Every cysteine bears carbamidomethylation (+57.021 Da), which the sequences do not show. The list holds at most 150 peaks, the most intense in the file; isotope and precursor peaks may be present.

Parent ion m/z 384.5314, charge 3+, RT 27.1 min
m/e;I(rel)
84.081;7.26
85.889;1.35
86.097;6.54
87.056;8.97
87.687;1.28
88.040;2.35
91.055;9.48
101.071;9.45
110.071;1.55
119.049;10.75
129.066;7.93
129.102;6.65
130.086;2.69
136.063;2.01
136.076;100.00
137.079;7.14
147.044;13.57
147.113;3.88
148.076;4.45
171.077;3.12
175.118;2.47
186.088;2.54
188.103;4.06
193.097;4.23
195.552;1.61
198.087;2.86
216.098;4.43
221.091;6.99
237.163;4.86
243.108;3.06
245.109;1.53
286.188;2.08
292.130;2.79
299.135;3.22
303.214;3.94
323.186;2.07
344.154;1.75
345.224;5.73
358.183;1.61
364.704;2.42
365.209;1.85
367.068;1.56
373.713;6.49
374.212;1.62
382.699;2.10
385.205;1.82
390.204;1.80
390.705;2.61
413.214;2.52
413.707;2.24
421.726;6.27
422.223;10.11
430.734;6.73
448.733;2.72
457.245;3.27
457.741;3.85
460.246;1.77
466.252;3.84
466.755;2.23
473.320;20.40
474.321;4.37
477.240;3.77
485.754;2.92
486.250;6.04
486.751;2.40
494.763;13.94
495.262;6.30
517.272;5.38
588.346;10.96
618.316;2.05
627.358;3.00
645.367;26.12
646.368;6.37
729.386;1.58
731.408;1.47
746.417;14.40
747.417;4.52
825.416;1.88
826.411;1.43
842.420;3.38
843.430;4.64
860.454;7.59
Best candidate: YGANTGDGIRK, probability 0.99
Molecular formula: C48H78N16O17 | Theoretical neutral mass: 1150.5731 Da | Explained intensity: 79% | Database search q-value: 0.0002 | Protein match: Beta-hexosaminidase bacterial type N-terminal domain-containing protein (PBR_1224, D8DV24)
Peak identities:
ion	m/z
y1	147.113
y2	303.214
y4	473.320
y4^2+	237.163
y5	588.346
y6	645.367
y6^2+	323.186
y7	746.417
y7^2+	373.713
y8	860.454
y8^2+	430.734
y9^2+	466.252
y10^2+	494.763
b2	221.091
b3	292.130
y1-H2O	129.102
y1-NH3	130.086
y2-NH3	286.188
y6-H2O	627.358
y7-NH3	729.386
y7-H2O^2+	364.704
y8-NH3	843.430
y8-H2O^2+	421.726
y8-NH3^2+	422.223
y9-H2O^2+	457.245
y9-NH3^2+	457.741
y10-H2O^2+	485.754
y10-NH3^2+	486.250
a2	193.097
GA-CO internal	101.071
GA internal	129.066
AN internal	186.088
NT-CO internal	188.103
NT-H2O internal	198.087
NT internal	216.098
GAN internal	243.108
GANT internal	344.154
immonium K-NH3	84.081
immonium L/I	86.097
immonium N	87.056
immonium D	88.040
immonium Y	136.076
immonium Y isotope	137.079
y7-H2O^2+ isotope	365.209
y7^2+ isotope	374.212
y9^2+ isotope	466.755
y4 isotope	474.321
y10-NH3^2+ isotope	486.751
y10^2+ isotope	495.262
y6 isotope	646.368
y7 isotope	747.417

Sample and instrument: The sample was prepared from Segatella baroniae B14. Sample conditions: strain: B14; material: cells; medium: M2-B. Proteolysis was carried out with trypsin. Instrument: Q Exactive HF; fragmentation: HCD.